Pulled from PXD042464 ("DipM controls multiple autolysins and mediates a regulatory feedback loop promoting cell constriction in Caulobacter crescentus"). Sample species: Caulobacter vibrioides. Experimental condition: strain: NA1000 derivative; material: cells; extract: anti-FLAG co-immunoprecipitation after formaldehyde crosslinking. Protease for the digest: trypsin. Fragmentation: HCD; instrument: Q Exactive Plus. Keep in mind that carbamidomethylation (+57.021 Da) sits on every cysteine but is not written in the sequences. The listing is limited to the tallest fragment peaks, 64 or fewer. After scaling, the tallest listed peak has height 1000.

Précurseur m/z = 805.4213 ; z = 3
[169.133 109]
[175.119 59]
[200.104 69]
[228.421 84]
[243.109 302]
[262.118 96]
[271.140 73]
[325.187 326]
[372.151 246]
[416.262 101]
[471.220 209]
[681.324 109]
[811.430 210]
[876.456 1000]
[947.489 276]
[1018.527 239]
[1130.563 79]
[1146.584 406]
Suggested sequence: NQEVLNIFNPVQAAPTFDQIR, 0.99
PTMs: none; Theoretical neutral mass: 2413.2390 Da; Matched intensity: 93%; Bonds covered: 10 of 20; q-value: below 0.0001; Taxon: Caulobacter vibrioides; Order taken from the database: N1-Q2, L5-I7, F8-V11, P15-D18, Q19-I20
Annotation:
175.12	y1
416.26	y3
876.46	y7
947.49	y8
1018.53	y9
1146.58	y10
243.11	b2
372.15	b3
471.22	b4
811.43	b7
681.32	b6-NH3
200.10	int QA
262.12	int FN
271.14	int QAA
325.19	int PVQ